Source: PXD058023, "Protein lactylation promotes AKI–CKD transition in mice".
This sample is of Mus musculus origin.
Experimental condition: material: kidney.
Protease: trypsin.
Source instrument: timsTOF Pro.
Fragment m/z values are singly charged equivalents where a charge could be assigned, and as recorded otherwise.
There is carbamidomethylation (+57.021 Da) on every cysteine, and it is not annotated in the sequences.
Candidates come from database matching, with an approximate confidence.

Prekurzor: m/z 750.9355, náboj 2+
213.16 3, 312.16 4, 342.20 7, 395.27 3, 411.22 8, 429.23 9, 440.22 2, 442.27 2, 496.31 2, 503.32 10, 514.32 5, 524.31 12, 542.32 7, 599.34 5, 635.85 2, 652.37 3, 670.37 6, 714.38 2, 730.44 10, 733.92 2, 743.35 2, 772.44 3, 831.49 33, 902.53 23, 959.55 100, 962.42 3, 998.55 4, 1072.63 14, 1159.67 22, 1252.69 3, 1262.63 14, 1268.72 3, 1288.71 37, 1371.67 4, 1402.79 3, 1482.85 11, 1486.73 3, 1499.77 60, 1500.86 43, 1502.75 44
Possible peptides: {"VIESLGATNLGK(+72.02)VK": 0.90}
Modifications: lactylation on K12
Monoisotopic mass: 1499.8559 Da
Precursor error: +0.4 ppm
Share of listed intensity explained: 68%
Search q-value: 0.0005
Protein match: Glycine N-acyltransferase-like protein Keg1 (Keg1, Q9DCY0)
Position in protein: 113-126
Taxon: Mus musculus
Precursor neutral mass: 1499.856 Da
What each peak is: 503.32 (y4) | 730.44 (y6) | 831.49 (y7) | 902.53 (y8) | 959.55 (y9) | 1072.63 (y10) | 1159.67 (y11) | 1288.71 (y12) | 213.16 (b2) | 342.20 (b3) | 429.23 (b4) | 542.32 (b5) | 599.34 (b6) | 670.37 (b7) | 998.55 (b10) | 635.85 (y12-H2O^2+) | 411.22 (b4-H2O) | 524.31 (b5-H2O) | 652.37 (b7-H2O) | 514.32 (a5) | 1500.86 (precursor)